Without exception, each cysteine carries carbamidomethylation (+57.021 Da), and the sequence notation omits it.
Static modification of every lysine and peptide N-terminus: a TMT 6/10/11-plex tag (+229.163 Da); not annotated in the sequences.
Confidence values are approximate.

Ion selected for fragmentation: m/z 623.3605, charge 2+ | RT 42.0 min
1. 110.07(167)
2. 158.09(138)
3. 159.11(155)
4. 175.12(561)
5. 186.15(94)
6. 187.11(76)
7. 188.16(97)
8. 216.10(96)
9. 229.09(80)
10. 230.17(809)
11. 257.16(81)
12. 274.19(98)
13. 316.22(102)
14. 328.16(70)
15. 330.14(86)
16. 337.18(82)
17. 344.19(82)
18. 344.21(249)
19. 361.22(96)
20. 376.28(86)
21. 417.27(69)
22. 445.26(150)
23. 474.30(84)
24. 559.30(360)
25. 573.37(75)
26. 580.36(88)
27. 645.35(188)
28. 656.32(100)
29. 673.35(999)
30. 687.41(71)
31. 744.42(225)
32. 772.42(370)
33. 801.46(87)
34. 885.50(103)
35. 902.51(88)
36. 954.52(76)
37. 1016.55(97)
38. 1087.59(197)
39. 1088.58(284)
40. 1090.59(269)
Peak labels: 673.35 -> b4; 230.17 -> whole tag; 175.12 -> y1; 772.42 -> b5; 559.30 -> b3; 344.21 -> b1; 744.42 -> a5; 645.35 -> a4; 159.11 -> internal SV-CO; 445.26 -> b2; 158.09 -> y1-NH3; 885.50 -> b6; 316.22 -> a1; 656.32 -> b4-NH3; 274.19 -> y2; 216.10 -> internal TN; 361.22 -> y3; 902.51 -> y8; 801.46 -> y7; 330.14 -> internal TNN; 474.30 -> y4; 344.19 -> y3-NH3; 257.16 -> y2-NH3; 229.09 -> internal NN; 954.52 -> b7-H2O; 187.11 -> internal SV; 573.37 -> y5; 687.41 -> y6; 328.16 -> internal NNV; 417.27 -> a2
First choice: NTNNVISVR (confident)
Formula: C49[13C]4H93N16[15N]O17 | Precursor error: +2.0 ppm | Explained intensity: 80% | Bond coverage: 8 of 8 | Organism: Mus musculus | Neutral mass: 1244.706 Da

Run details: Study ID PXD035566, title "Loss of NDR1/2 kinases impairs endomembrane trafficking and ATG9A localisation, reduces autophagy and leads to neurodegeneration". Species of origin: Mus musculus. Recorded for this sample: strain: C57BL/6J background; material: hippocampus; time: postnatal day 20; extract: total proteome (phospho-enrichment flow-through), high-pH reversed-phase fraction; tmt mix: 5 control and 5 Ndr1/2 double knockout hippocampi; fraction: high-pH fraction 4. Proteins were cut into peptides with trypsin. MS/MS on Orbitrap Eclipse, fragmentation by HCD.